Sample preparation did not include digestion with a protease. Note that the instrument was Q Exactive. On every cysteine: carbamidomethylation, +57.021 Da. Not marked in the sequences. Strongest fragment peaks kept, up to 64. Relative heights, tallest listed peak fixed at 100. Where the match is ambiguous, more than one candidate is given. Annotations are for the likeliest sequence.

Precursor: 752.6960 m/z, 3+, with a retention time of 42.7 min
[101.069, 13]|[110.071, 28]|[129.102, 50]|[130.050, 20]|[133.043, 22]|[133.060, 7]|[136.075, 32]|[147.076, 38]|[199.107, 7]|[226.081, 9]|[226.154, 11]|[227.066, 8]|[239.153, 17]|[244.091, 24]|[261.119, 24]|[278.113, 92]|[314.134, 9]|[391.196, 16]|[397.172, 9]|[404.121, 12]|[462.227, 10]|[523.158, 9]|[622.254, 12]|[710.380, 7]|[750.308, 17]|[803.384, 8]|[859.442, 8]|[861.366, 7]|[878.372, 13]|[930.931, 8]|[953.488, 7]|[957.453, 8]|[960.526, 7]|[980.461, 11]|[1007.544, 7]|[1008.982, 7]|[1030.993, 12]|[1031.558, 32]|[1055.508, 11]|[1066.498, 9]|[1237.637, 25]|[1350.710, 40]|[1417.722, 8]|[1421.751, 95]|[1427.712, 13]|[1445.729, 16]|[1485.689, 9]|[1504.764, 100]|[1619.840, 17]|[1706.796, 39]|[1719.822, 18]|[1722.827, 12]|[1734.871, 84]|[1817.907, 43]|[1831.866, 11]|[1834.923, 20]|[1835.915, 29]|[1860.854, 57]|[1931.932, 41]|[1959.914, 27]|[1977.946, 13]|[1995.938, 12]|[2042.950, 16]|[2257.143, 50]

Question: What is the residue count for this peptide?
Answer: Its length is 19 residues.

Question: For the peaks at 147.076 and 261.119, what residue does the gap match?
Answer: The gap comes to 114.043. The residue that fits is asparagine (N), residue mass 114.043.

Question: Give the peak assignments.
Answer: 1421.751 (b12) | 278.113 (b2) | 1734.871 (b15) | 1817.907 (b16-18) | 1350.710 (b11) | 147.076 (y1) | 136.075 (immonium Y) | 1835.915 (b16) | 110.071 (immonium H) | 1237.637 (b10) | 244.091 (y2-17) | 261.119 (y2) | 133.043 (immonium C(cam)) | 130.050 (y1-17) | 1619.840 (b14) | 391.196 (b3) | 1977.946 (b17-18) | 101.069 (immonium Q) | 404.121 (y3-17) | 1995.938 (b17) | 226.154 (PK internal) | 1055.508 (b18(2+)) | 314.134 (PTD internal) | 199.107 (PT internal) | 710.380 (PKENIQ internal)

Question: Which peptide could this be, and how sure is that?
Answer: YNIPKENIQHLAPTDTCNQ
ID confidence: secure, 99%

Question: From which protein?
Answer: RIKEN cDNA 5430402E10 gene (5430402E10Rik, Q9D3N5), residues 155 to 173; the same sequence is also encoded elsewhere (other genes: 1).

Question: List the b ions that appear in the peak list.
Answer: b2, b3, b10, b11, b12, b14, b15, b16, b17 and b18.

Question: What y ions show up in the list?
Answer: y1 and y2.